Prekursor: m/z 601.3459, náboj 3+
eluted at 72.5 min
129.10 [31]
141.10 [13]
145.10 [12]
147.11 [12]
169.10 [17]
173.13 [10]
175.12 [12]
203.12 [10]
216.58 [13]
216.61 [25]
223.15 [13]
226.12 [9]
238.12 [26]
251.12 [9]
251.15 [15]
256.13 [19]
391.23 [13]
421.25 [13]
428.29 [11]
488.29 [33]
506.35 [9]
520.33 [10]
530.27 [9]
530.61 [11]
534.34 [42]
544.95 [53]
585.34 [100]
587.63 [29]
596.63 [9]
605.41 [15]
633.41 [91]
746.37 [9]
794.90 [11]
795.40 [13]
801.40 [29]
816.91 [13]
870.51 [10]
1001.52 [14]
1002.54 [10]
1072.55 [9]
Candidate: HIIGLVPASISEPPPFK
Certainty: 99%
Elemental formula: C86H136N20O22 | Matched intensity: 65% | Protein match: E3 ubiquitin-protein ligase MYCBP2 (Mycbp2, Q7TPH6) | Position in protein: 1085-1101 | Protein's organism: Mus musculus | Precursor neutral mass: 1801.016 Da
Fragment ions:
y1: 147.11
y3: 391.23
y4: 488.29
y5: 585.34
y7: 801.40
y9: 1001.52
y10: 1072.55
b2: 251.15
b4: 421.25
b5: 534.34
b6: 633.41
y1-H2O: 129.10
b9-H2O: 870.51
a2: 223.15
a5: 506.35
a6: 605.41
internal-PA-CO: 141.10
internal-PA: 169.10
internal-PAS-H2O: 238.12
internal-PAS: 256.13

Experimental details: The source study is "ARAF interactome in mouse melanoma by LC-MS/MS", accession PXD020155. The sample was prepared from Mus musculus. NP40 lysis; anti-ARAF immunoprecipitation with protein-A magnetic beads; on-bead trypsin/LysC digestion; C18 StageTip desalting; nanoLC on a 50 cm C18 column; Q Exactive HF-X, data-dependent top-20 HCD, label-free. The sample: strain: NRAS-mutated mouse melanoma cells; material: cultured melanoma cells; medium: HAM F-12 with 10% fetal bovine serum; extract: anti-ARAF immunoprecipitation, on-bead tryptic digest. Digestion enzyme: trypsin. Measured on Q Exactive HF-X (HCD).